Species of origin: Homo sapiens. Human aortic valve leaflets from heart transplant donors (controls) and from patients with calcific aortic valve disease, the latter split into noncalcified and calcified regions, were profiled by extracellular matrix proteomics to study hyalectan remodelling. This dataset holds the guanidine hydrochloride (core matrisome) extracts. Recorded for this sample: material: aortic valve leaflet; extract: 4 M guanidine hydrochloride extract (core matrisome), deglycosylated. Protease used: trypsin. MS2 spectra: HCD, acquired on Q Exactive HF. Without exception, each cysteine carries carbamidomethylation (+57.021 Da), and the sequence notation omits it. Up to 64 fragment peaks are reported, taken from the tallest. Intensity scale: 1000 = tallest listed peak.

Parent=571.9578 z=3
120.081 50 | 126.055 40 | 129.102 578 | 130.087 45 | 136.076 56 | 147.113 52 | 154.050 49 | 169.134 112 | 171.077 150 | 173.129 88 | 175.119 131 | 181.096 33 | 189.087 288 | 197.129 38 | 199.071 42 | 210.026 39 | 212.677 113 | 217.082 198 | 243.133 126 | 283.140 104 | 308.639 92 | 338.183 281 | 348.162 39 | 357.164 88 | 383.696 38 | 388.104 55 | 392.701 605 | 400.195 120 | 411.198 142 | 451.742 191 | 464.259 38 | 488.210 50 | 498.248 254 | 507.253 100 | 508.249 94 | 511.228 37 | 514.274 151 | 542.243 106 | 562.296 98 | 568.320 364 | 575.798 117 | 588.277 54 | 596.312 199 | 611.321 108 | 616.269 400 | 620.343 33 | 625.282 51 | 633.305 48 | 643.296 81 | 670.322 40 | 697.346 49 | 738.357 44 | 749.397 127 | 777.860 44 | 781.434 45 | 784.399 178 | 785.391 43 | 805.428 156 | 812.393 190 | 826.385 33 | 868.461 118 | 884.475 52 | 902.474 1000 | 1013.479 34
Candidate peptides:
1. SEDRQPVPGQQMTLK [very strong, 99%]
Modified residues: none
Theoretical neutral mass: 1712.8516 Da
Precursor mass error: +0.0 ppm
Explained intensity: 49%
Backbone bonds with an ion: 8 of 14
Protein: Complement C3 (C3, P01024)
Cleavage: one end was not made by the enzyme
Matched peaks:
147.113  y1
620.343  y5
805.428  y7
902.474  y8
451.742  y8²⁺
749.397  y13²⁺
217.082  b2
488.210  b4
616.269  b5
308.639  b5²⁺
357.164  b6²⁺
812.393  b7
129.102  y1-H2O
130.087  y1-NH3
199.071  b2-H2O
348.162  b6-H2O²⁺
189.087  a2
588.277  a5
784.399  a7
283.140  PGQ internal
400.195  DRQ internal
411.198  PGQQ internal